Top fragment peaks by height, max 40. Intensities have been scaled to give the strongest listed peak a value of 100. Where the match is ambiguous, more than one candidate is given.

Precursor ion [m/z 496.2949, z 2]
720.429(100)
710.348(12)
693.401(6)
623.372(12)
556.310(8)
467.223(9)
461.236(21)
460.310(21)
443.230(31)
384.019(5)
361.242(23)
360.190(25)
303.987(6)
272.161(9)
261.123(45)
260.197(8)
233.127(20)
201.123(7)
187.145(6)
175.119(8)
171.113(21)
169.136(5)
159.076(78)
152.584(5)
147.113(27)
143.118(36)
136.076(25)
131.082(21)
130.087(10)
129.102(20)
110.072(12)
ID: TGLPYVTLK
Conf.: high
PTMs: none
Explained intensity: 82%
Bond coverage: 7 of 8
Precursor neutral mass: 990.575 Da
Annotated peaks: 147.113 y1; 260.197 y2; 361.242 y3; 460.310 y4; 623.372 y5; 720.429 y6; 159.076 b2; 272.161 b3; 129.102 y1-H2O; 130.087 y1-NH3; 131.082 a2; 143.118 GL-CO internal; 171.113 GL internal; 201.123 VT internal; 233.127 PY-CO internal; 261.123 PY internal; 360.190 PYV internal; 461.236 PYVT internal; 136.076 imm Y

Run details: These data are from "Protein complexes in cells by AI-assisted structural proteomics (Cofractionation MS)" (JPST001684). Species: Bacillus subtilis subsp. subtilis str. 168. Recorded for this sample: strain: 168. The sample was digested using trypsin. Instrument for these spectra: Q Exactive.